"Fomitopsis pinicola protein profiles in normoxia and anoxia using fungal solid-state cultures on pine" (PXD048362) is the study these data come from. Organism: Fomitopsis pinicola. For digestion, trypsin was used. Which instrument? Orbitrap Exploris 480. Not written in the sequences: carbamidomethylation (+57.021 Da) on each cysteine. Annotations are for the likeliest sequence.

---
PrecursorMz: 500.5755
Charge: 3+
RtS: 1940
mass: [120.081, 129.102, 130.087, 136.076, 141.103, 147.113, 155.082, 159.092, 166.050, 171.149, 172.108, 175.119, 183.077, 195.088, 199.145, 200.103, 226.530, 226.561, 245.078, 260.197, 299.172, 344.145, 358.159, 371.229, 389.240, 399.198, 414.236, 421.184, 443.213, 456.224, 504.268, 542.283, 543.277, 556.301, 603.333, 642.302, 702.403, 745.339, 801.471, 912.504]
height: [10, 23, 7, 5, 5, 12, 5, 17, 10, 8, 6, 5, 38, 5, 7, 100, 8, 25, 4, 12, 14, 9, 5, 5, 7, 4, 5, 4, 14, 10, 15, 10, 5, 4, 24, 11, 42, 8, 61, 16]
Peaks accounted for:
mz,ion
129.102,y1-H2O
130.087,y1-NH3
147.113,y1
159.092,immonium W
200.103,y3^2
371.229,internal KLE
399.198,y3
414.236,b4
456.224,y4
543.277,b5
642.302,y5
745.339,b7
Proposed sequence: DGKLESDLWGHDK
How sure: 50%
Next best: DGKIESDLWGHDK [50%]
These differ only by I and L, which have the same mass.
Precursor neutral mass: 1498.705 Da
Likely interfering peptide: AQVVVDEIK (2+, m/z 500.79): y2 260.197, b3 299.172, y3 389.240, y4 504.268, y5 603.333, y6 702.403, y7 801.471